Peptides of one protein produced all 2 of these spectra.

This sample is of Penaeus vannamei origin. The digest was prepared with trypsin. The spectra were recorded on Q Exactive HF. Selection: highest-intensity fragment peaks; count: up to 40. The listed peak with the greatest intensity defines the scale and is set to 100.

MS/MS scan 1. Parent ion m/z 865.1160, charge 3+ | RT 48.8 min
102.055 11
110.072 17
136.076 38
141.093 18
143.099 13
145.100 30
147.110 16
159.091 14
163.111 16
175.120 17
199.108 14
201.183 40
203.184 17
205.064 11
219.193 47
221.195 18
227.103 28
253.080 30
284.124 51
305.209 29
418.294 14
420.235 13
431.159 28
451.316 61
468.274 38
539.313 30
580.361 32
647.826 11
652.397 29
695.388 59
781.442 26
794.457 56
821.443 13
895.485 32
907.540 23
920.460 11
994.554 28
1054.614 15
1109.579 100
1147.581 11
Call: [iTRAQ8plex]-YALENVDPEGM[Oxidation]FLVDEK[iTRAQ8plex]
P(correct): 0.99
Interpreted peaks: 451.316 [y1] | 580.361 [y2] | 695.388 [y3] | 794.457 [y4] | 907.540 [y5] | 1054.614 [y6] | 468.274 [b1] | 539.313 [b2] | 652.397 [b3] | 781.442 [b4] | 895.485 [b5] | 994.554 [b6] | 1109.579 [b7] | 199.108 [internal-PE-CO] | 205.064 [internal-GM[Oxidation]] | 227.103 [internal-PE] | 284.124 [internal-PEG] | 431.159 [internal-PEGM[Oxidation]] | 102.055 [Imm-E] | 136.076 [Imm-Y]

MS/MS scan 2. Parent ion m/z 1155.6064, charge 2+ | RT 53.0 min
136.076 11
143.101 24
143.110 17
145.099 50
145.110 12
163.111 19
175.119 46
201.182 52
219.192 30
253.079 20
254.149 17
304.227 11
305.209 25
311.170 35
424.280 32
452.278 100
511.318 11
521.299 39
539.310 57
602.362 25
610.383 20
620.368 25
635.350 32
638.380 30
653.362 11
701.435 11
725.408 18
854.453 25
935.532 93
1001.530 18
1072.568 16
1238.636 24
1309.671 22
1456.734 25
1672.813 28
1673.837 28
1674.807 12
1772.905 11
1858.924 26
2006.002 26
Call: [iTRAQ8plex]-FSVSEFASTDAYVGTVVAR
P(correct): 0.99
Interpreted peaks: 175.119 [y1] | 602.362 [y6] | 701.435 [y7] | 935.532 [y9] | 1238.636 [y12] | 1309.671 [y13] | 1456.734 [y14] | 1672.813 [y16] | 1858.924 [y18] | 452.278 [b1] | 539.310 [b2] | 638.380 [b3] | 725.408 [b4] | 854.453 [b5] | 1001.530 [b6] | 1072.568 [b7] | 521.299 [b2-H2O] | 620.368 [b3-H2O] | 424.280 [a1] | 511.318 [a2] | 610.383 [a3] | 136.076 [Imm-Y]

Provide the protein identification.
Neural-cadherin (C7M84_013360, A0A3R7PEK9).

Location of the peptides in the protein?
FSVSEFASTDAYVGTVVAR (326-344), YALENVDPEGMFLVDEK (353-369).

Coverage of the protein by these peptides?
3% of the protein: 36 of 1146 residues.